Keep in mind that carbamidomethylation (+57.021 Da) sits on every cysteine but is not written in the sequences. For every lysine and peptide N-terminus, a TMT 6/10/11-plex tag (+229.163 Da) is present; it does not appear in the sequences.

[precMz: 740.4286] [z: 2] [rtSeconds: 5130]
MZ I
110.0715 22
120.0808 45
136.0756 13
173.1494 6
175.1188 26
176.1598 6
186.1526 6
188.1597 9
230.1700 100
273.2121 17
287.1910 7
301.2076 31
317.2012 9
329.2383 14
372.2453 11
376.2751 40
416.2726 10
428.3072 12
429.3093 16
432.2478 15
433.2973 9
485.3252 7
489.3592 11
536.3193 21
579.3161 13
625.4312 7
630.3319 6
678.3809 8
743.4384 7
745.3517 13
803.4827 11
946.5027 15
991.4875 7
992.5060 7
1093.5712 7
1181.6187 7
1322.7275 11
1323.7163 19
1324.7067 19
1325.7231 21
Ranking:
1. GVEDDVFIK, probability 99%
Calculated monoisotopic mass: 1478.8386 Da
Mass error: +2.7 ppm
Matched intensity: 36%
Backbone bonds with an ion: 5 of 8
Residues the ladder does not order: V2-D4, V6-F7
Assigned peaks:
376.28,y(1)
489.36,y(2)
287.19,b(1)
630.33,b(4)
745.35,b(5)
991.49,b(7)
120.08,Imm-F
230.17,intact tag
Likely interfering peptide: AALSTASDFITR [z=2] - y(1) 175.12, b(2) 372.25, b(3) 485.33, y(4) 536.32, b(8) 946.50, b(9) 1093.57, y(11) 1181.62

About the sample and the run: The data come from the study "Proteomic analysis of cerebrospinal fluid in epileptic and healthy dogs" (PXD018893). The sample material stems from Canis lupus familiaris. Recorded for this sample: material: cerebrospinal fluid. enzyme=trypsin. Measured on Q Exactive Plus.